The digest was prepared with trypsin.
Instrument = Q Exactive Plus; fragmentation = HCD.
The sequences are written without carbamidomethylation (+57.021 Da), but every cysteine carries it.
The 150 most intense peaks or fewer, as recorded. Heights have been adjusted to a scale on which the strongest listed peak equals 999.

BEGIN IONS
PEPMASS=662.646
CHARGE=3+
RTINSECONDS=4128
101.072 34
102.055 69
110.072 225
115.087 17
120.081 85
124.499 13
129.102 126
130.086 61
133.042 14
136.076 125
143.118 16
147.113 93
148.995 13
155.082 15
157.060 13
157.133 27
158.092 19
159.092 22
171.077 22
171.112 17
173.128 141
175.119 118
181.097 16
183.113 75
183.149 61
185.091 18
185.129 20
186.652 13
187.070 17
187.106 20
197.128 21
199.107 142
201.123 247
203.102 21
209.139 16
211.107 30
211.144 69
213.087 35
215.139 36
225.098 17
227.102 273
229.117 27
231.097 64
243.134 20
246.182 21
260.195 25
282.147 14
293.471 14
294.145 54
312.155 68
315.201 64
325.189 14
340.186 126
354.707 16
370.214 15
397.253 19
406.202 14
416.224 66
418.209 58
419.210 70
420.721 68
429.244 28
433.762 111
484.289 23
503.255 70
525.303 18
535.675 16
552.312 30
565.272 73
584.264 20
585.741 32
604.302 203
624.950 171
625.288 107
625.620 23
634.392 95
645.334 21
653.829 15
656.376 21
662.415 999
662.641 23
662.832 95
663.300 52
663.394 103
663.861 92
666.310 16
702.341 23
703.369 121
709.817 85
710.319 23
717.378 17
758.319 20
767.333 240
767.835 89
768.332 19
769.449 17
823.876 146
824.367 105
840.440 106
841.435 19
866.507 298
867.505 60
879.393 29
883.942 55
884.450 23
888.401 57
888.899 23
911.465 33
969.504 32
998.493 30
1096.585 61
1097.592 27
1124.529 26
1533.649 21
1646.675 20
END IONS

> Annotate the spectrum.
102.06 immonium E | 110.07 immonium H | 158.09 y1-NH3 | 175.12 y1 | 183.15 a2 | 211.14 b2 | 294.15 y6-NH3 2+ | 340.19 b3 | 416.22 y4 | 420.72 y8 2+ | 503.26 y5 | 565.27 y11 2+ | 604.30 y6 | 624.95 y18 3+ | 625.29 y18 3+ M+1 | 625.62 y18 3+ M+2 | 662.64 precursor 3+ | 666.31 y13 2+ | 703.37 y7 | 709.82 y14 2+ | 710.32 y14 2+ M+1 | 758.32 y15-H2O 2+ | 767.33 y15 2+ | 767.84 y15 2+ M+1 | 768.33 y15 2+ M+2 | 823.88 y16 2+ | 840.44 y8 | 879.39 y17-H2O 2+ | 888.40 y17 2+ | 888.90 y17 2+ M+1 | 911.47 y9 | 998.49 y10 | 1533.65 y15

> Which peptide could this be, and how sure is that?
IPEIN[+0.9840]SSDMSAHVTSPSGR 0.99